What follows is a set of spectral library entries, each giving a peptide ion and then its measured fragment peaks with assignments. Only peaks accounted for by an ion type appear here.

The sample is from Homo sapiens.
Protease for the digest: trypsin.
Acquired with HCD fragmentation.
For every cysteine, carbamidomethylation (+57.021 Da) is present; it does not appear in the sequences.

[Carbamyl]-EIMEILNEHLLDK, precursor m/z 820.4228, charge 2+
129.102 6 y1-H2O
130.087 6 y1-NH3
145.061 20 a1
147.113 7 y1
173.056 97 b1
215.139 12 internal EI-CO
217.136 14 internal IM-CO
243.134 8 internal EI
245.132 11 internal IM
251.150 9 internal HL
258.145 13 a2
261.090 36 internal ME
262.140 11 y2
286.140 100 b2
374.174 41 internal IME
375.223 15 y3
381.151 14 internal NEH
417.180 30 b3
479.264 8 internal HLLD
488.309 14 y4
494.235 20 internal LNEH
546.223 19 b4
625.367 24 y5
754.414 8 y6
868.452 24 y7
981.540 26 y8
1094.624 16 y9
1223.671 9 y10
1354.698 16 y11
Confidence: very high